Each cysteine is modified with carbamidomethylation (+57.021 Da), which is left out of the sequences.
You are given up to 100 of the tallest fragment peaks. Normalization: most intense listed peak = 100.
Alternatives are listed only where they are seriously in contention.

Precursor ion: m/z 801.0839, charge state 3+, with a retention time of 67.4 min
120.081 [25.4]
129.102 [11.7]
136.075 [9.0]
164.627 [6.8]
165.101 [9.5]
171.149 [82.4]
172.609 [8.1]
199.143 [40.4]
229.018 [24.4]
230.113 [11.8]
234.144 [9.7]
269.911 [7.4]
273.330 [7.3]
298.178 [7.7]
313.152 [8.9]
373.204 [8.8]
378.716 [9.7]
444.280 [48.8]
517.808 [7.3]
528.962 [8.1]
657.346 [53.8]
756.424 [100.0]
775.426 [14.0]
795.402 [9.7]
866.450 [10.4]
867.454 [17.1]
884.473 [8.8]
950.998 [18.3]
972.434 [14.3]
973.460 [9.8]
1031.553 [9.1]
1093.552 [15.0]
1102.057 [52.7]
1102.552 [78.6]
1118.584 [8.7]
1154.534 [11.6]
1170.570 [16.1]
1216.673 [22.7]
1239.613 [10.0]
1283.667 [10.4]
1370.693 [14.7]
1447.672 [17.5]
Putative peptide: VVSSEGGRPSVDLSFQPSQPLSK, probability 90%
Formula: C104H169N29O36
Mass error: +0.6 ppm
Matched intensity: 68%
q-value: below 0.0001
Protein: Tuberin (TSC2, P49815)
Location: 1362-1384
Species: Homo sapiens
Fragment ions: [(756.42, "y7"), (171.15, "a2"), (1102.55, "y21^2+ 13C"), (1102.06, "y21^2+"), (444.28, "y4"), (199.14, "b2"), (120.08, "imm(F)"), (867.45, "y8-NH3"), (1170.57, "b12"), (1093.55, "y21-NH3^2+"), (1370.69, "b14"), (129.10, "y1-H2O"), (1283.67, "b13"), (795.40, "precursor-NH3^3+"), (378.72, "y7^2+"), (234.14, "y2"), (1031.55, "y9"), (313.15, "int(QPS)"), (373.20, "b4"), (884.47, "y8"), (1118.58, "y10"), (298.18, "int(PLS)")]

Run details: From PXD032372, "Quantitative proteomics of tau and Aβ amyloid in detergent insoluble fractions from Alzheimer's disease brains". Sample species: Homo sapiens. Experimental condition: material: frontal cortex; clinical group: Alzheimer's disease. Digestion of the proteins employed trypsin. Instrument and fragmentation method: Orbitrap Eclipse, HCD.